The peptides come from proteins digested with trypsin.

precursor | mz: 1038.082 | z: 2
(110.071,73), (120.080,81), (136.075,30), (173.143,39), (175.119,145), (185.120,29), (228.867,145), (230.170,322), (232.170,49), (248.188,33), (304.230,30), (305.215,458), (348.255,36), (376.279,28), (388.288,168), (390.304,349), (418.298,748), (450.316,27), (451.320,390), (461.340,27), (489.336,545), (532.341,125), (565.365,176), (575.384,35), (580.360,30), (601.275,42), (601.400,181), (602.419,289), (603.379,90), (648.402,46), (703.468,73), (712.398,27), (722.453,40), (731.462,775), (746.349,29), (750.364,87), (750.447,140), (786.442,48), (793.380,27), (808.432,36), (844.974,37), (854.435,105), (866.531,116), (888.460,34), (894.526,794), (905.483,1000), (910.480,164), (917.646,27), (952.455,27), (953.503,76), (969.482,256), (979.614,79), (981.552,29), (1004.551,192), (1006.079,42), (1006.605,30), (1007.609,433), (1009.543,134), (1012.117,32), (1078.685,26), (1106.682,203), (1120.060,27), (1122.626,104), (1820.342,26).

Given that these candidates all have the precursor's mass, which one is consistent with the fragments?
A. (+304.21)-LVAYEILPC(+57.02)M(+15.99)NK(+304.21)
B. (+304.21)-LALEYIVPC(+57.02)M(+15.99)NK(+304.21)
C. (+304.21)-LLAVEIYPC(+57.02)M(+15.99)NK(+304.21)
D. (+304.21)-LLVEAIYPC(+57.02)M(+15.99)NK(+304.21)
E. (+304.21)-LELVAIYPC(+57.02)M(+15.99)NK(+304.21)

Pick B, (+304.21)-LALEYIVPC(+57.02)M(+15.99)NK(+304.21). b and y ions with a match: 6 for A, 11 for B, 7 for C, 6 for D and 6 for E.

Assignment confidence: almost certain, 99%
Assigned peaks:
y1 451.320
y2 565.365
y3 712.398
y5 969.482
b1 418.298
b2 489.336
b3 602.419
b4 731.462
b5 894.526
b6 1007.609
b7 1106.682
y3-CH4SO 648.402
y4-CH4SO 808.432
y5-CH4SO 905.483
y5-NH3 952.455
y6-CH4SO 1004.551
a1 390.304
a2 461.340
a4 703.468
a5 866.531
a6 979.614
a7 1078.685
p-CH4SO^2+ 1006.079
imm. Y 136.075
intact tag 305.215